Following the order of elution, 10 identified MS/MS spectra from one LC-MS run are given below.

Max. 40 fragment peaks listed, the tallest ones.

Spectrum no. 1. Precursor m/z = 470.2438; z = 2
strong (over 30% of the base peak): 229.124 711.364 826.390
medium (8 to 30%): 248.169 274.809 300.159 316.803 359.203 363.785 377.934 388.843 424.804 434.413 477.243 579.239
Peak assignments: b(2) at 229.124 | y(2) at 248.169 | b(3) at 300.159 | y(3)-NH3 at 359.203 | y(6) at 711.364 | y(7) at 826.390
Potential peptides:
#1 IDAYTQTK - 99%
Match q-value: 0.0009; Neutral mass: 938.473 Da; Order not shown by the fragments: Y4-Q6, T7-K8

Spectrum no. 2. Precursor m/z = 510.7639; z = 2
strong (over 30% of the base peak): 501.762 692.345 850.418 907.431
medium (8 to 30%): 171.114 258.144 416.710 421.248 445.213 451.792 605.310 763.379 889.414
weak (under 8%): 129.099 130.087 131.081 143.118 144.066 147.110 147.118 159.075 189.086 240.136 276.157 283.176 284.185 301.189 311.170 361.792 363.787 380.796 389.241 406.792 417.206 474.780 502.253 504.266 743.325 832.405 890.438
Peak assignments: y(1)-H2O at 129.099 | y(1)-NH3 at 130.087 | int(SA-CO) at 131.081 | a(2) at 143.118 | y(1) at 147.110 | int(SA) at 159.075 | b(2) at 171.114 | int(ST) at 189.086 | b(3)-H2O at 240.136 | b(3) at 258.144 | y(2) at 276.157 | b(4)-H2O at 311.170 | y(3) at 389.241 | y(8)-H2O++ at 416.710 | y(8)-NH3++ at 417.206 | y(9)-H2O++ at 445.213 | precursor-H2O++ at 501.762 | precursor-NH3++ at 502.253 | y(4) at 504.266 | y(5) at 605.310 | y(6) at 692.345 | y(7) at 763.379 | y(8)-H2O at 832.405 | y(8) at 850.418 | y(9)-H2O at 889.414 | y(9) at 907.431
Potential peptides:
#1 LGSASTDLEK - 99%
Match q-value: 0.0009; Neutral mass: 1019.513 Da; Order not shown by the fragments: none

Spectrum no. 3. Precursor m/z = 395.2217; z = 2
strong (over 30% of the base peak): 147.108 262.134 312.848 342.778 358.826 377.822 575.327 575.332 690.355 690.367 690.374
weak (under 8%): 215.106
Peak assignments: y(1) at 147.108 | b(2) at 215.106 | y(2) at 262.134 | y(5) at 575.332 | y(6) at 690.367
Potential peptides:
#1 VDSLIDK - 99%
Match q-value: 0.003; Neutral mass: 788.429 Da; Order not shown by the fragments: S3-I5

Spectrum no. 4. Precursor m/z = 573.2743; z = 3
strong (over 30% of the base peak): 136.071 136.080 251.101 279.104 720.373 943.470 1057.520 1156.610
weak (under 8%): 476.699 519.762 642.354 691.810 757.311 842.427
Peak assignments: a(1) at 136.080 | a(2) at 251.101 | b(2) at 279.104 | y(14)++ at 720.373 | b(7)-H2O at 757.311 | y(8) at 842.427 | y(9) at 943.470 | y(10) at 1057.520 | y(11) at 1156.610
Potential peptides:
#1 YDGPEVNTSLAHSEAK - 90%
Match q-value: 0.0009; Neutral mass: 1716.801 Da; Order not shown by the fragments: Y1-D2, G3-E5, S9-K16

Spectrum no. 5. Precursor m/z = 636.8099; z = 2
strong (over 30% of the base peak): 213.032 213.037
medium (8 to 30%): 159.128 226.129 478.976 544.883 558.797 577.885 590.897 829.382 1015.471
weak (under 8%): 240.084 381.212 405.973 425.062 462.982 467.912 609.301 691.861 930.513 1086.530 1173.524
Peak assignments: y(3) at 381.212 | y(5) at 609.301 | y(7) at 829.382 | y(9) at 1015.471 | y(10) at 1086.530 | y(11) at 1173.524
Potential peptides:
#1 VSAADGYIDYAK - 90%
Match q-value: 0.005; Neutral mass: 1271.605 Da; Order not shown by the fragments: A4-D5, G6-Y7, I8-D9, Y10-K12

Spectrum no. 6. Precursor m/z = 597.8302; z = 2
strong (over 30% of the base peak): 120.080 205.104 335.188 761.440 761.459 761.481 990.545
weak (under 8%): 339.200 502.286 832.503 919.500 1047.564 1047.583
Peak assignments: imm F at 120.080 | b(2) at 205.104 | int(PAGI) at 339.200 | y(7) at 761.459 | y(8) at 832.503 | y(9) at 919.500 | y(10) at 990.545 | y(11) at 1047.583
Potential peptides:
#1 FGASAPAGIIYK - 90%
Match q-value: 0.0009; Neutral mass: 1193.646 Da; Order not shown by the fragments: P6-K12

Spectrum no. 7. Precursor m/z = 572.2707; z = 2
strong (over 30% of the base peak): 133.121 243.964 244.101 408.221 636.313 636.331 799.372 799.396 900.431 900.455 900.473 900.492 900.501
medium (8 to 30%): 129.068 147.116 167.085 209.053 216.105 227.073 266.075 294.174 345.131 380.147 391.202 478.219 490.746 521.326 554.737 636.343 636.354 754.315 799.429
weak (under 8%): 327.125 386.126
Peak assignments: y(1) at 147.116 | a(2) at 216.105 | b(2)-NH3 at 227.073 | b(2) at 244.101 | y(2) at 294.174 | b(3)-H2O at 327.125 | b(3) at 345.131 | int(TYD) at 380.147 | y(3)-NH3 at 391.202 | y(3) at 408.221 | y(4) at 521.326 | y(5) at 636.331 | y(6) at 799.396 | y(7) at 900.455
Potential peptides:
#1 DQTYDLNFK - 99%
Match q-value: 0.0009; Neutral mass: 1142.527 Da; Order not shown by the fragments: D1-Q2

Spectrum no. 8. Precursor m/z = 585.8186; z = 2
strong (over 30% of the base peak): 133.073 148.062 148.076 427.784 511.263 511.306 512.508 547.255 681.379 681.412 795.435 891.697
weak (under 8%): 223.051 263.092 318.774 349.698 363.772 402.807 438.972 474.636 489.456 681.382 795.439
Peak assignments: y(5) at 511.306 | b(5) at 547.255 | y(7) at 681.412 | y(8) at 795.439
Potential peptides:
#1 FDLNGIPAAPR - 90%
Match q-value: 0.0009; Neutral mass: 1169.623 Da; Order not shown by the fragments: F1-L3, P7-R11

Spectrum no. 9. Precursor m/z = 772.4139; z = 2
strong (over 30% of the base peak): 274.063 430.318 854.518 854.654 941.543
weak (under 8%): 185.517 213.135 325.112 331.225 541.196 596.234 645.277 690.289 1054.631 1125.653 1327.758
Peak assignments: y(3) at 331.225 | y(4) at 430.318 | b(7) at 690.289 | y(8) at 854.518 | y(9) at 941.543 | y(10) at 1054.631 | y(11) at 1125.653 | y(13) at 1327.758
Potential peptides:
#1 ESSDALSPLVDVALK - 99%
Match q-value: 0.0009; Neutral mass: 1542.813 Da; Order not shown by the fragments: E1-S2, S3-D4, P8-D11, A13-K15

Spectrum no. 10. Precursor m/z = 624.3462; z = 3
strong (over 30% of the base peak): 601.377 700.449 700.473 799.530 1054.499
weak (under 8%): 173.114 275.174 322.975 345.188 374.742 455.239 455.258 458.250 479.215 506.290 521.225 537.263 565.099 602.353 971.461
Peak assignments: y(3) at 275.174 | b(4) at 345.188 | b(5) at 458.250 | y(11)-H2O++ at 506.290 | y(7) at 601.377 | y(8) at 700.449 | y(9) at 799.530 | b(10) at 971.461 | b(11)-H2O at 1054.499
Potential peptides:
#1 TGSVLQQAGETVVGAVVGAK - 90%
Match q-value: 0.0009; Neutral mass: 1870.017 Da; Order not shown by the fragments: T1-V4, Q6-E10, G14-V17, G18-K20

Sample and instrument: The sample analysed here came from Lolium multiflorum. Italian ryegrass (Lolium multiflorum) was grown for 14 days on normal soil or on a Martian regolith simulant (MMS-1) to study molecular responses. Leaf and root proteomes were profiled in three biological replicates per condition, alongside gene expression, microscopy and soil analyses. Tissues lysed with the PreOmics iST kit and BeatBox homogenizer (high intensity for roots), Bradford quantification, 50 µg protein digested; nanoLC (Eksigent NanoLC-425) coupled to TripleTOF 6600+. Sample conditions: material: root. The protease used was trypsin. The instrument was TripleTOF 6600.